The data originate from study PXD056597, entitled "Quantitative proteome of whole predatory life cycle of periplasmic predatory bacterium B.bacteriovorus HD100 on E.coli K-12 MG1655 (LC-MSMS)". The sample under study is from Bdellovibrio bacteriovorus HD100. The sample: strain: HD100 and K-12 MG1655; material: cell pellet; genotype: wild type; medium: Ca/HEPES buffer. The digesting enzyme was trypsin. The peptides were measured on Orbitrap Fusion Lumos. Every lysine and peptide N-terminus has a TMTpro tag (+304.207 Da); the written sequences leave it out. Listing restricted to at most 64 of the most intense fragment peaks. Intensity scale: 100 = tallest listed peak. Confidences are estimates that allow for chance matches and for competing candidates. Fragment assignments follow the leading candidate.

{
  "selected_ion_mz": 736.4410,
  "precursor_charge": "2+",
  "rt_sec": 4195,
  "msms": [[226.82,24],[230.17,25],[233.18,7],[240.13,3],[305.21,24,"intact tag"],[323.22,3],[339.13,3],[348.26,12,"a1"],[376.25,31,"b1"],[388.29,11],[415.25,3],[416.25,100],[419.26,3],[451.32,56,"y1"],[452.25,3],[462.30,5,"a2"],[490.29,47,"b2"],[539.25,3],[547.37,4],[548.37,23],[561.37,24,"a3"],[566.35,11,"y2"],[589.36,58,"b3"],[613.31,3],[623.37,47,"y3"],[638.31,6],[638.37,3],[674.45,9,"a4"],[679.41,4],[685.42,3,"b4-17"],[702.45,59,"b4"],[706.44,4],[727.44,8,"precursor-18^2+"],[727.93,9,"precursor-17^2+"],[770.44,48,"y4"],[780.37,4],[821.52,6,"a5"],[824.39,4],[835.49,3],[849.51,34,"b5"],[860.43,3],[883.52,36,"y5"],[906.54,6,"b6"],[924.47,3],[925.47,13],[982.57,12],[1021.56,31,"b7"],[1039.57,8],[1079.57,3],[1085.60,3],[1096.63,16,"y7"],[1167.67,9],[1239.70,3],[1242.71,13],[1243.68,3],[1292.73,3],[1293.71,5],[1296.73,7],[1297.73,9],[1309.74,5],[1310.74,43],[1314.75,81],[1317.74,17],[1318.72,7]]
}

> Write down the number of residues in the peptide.
8 amino acid residues.

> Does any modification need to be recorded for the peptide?
No, none.

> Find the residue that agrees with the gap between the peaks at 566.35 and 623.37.
A difference of 57.02 is observed; it matches glycine (G), residue mass 57.02.

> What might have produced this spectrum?
ANVLFGDK
Reliability: almost certain, 99%
Competing matches: none found

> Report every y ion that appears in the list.
y1, y2, y3, y4, y5 and y7.

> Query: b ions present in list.
b1, b2, b3, b4, b5, b6 and b7.

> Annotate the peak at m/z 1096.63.
The ion observed at m/z 1096.63 is y7. It represents the last 7 residues (NVLFGDK), charge 1+.

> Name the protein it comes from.
Outer membrane protein beta-barrel domain-containing protein (Bd1542, Q6MMT1), residues 132 to 139.